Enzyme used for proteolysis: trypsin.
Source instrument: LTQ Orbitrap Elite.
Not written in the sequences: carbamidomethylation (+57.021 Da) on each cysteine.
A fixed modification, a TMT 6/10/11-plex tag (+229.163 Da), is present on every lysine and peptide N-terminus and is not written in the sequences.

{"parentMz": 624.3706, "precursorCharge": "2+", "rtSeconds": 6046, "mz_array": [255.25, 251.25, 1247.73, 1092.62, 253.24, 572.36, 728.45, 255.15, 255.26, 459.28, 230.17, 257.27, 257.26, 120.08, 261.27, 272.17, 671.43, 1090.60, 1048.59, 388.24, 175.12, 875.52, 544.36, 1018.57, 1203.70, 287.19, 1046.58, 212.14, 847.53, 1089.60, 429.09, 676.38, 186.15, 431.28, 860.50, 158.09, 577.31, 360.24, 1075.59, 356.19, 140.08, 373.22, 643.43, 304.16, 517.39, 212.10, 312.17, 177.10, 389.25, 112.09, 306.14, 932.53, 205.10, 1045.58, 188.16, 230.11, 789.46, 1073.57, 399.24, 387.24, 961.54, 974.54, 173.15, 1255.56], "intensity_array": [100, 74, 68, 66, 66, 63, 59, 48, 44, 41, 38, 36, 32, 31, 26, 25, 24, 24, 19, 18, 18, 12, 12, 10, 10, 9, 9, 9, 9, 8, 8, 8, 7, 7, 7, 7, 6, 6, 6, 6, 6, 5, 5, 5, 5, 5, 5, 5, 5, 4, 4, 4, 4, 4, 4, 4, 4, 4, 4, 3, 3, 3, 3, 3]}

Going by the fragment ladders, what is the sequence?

From precursor m/z 624.3706 and charge 2+, the neutral mass comes to 1246.727 Da.

The y ladder begins at 19.018 (water plus a proton) and is read from the C-terminus:
y1 175.12: +156.10 = R
y2 272.17: +97.05 = P
y3 373.22: +101.05 = T
y5 577.31: +204.09 = possibly F + G
y6 676.38: +99.07 = V
y7 789.46: +113.08 = L/I
y8 860.50: +71.04 = A
y9 961.54: +101.04 = T
MH+ - last y ion: 286.19 = G with the terminal +229.16

b ladder (N-terminus first), start = proton (1.007):
b1 287.19: +286.18 = G with the terminal +229.16
b2 388.24: +101.05 = T
b3 459.28: +71.04 = A
b4 572.36: +113.08 = L/I
b5 671.43: +99.07 = V
b6 728.45: +57.02 = G
b7 875.52: +147.07 = F
From the final b ion to the full peptide (MH+, water subtracted): 354.20 = a stretch of undetermined residues

The peptide assignment is GTALVGFTPR, for which the calculated mass is 1246.724 Da. Note that the steps do not separate L from I.

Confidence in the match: almost certain
Interpreted peaks: 112.09 immonium R-NH3 | 120.08 immonium F | 158.09 y1-NH3 | 175.12 y1 | 230.17 cleaved tag | 255.15 y2-NH3 | 272.17 y2 | 287.19 b1 | 306.14 GFT internal | 356.19 y3-NH3 | 360.24 a2 | 373.22 y3 | 388.24 b2 | 431.28 a3 | 459.28 b3 | 544.36 a4 | 572.36 b4 | 577.31 y5 | 643.43 a5 | 671.43 b5 | 676.38 y6 | 728.45 b6 | 789.46 y7 | 847.53 a7 | 860.50 y8 | 875.52 b7 | 961.54 y9 | 1247.73 precursor